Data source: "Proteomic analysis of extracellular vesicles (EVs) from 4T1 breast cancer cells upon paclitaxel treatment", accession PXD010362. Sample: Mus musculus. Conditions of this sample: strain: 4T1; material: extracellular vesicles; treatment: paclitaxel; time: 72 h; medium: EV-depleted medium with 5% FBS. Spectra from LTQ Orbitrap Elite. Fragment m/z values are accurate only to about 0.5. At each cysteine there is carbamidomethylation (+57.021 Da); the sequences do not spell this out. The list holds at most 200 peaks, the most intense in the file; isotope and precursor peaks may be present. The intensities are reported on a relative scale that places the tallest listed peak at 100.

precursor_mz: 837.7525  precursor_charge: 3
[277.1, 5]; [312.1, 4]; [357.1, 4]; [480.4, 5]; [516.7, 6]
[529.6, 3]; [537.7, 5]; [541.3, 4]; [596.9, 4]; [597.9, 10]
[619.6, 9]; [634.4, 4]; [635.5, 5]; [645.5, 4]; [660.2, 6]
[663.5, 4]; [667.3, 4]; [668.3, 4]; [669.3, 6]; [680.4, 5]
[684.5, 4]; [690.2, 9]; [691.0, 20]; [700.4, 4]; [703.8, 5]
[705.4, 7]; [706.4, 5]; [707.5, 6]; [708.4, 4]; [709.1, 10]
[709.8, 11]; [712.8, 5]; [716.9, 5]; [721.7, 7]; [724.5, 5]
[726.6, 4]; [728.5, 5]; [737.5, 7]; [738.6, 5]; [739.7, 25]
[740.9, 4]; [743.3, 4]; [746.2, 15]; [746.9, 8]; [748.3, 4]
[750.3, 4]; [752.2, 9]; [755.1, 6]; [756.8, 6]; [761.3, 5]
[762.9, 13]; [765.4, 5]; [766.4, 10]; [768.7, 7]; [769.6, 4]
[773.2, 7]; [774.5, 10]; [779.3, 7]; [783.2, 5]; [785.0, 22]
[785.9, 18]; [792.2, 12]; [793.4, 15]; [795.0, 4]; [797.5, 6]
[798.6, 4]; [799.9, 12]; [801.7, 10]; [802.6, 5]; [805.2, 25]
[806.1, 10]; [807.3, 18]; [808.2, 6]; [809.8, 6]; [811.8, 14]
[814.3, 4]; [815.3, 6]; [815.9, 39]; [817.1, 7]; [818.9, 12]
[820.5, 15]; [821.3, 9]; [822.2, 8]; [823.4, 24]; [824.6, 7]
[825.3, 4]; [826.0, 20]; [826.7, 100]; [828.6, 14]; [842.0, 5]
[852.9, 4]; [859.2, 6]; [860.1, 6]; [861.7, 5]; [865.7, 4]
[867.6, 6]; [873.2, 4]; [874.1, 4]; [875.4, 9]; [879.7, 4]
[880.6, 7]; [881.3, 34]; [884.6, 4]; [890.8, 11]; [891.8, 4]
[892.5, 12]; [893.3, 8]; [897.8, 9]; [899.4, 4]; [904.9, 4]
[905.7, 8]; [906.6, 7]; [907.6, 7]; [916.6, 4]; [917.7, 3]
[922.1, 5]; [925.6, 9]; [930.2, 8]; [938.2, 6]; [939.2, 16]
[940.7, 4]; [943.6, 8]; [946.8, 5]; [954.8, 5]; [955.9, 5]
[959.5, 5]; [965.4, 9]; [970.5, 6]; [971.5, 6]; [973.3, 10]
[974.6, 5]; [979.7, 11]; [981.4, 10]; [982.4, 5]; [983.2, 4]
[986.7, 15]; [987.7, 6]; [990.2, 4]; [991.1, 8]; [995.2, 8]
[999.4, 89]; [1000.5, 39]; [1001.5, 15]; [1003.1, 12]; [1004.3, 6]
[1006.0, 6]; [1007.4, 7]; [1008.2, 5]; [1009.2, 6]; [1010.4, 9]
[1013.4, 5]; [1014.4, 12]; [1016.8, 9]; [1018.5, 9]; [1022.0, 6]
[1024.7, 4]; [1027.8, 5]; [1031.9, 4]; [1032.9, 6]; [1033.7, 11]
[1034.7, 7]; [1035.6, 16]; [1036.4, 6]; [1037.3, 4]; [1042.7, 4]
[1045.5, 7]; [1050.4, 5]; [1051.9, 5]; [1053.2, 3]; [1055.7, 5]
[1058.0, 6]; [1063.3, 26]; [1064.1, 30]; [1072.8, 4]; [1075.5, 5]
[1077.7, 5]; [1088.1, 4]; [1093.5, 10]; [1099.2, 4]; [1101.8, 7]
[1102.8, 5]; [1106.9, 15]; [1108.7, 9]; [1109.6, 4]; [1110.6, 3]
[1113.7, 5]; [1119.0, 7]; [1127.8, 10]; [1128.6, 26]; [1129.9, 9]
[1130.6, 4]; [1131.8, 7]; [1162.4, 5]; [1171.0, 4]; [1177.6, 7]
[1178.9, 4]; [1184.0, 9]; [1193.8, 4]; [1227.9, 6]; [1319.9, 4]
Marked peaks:
y6: 680.4
y7 +L: 793.4
y13++: 785.0
y17++: 999.4
y19++ +EK: 1127.8
b9: 943.6
b17++: 973.3
b18++ +S: 1016.8
y18++ or y9: 1063.3
Putative peptide: SAVEKGEELSCEERNLLSVAYK
Certainty: confident
Modified residues: only the fixed ones; Molecular formula: C106H175N29O39S; Calculated mass: 2510.2323 Da; Explained intensity: 11%; Bonds covered: 7 of 21; Observed mass: 2510.236 Da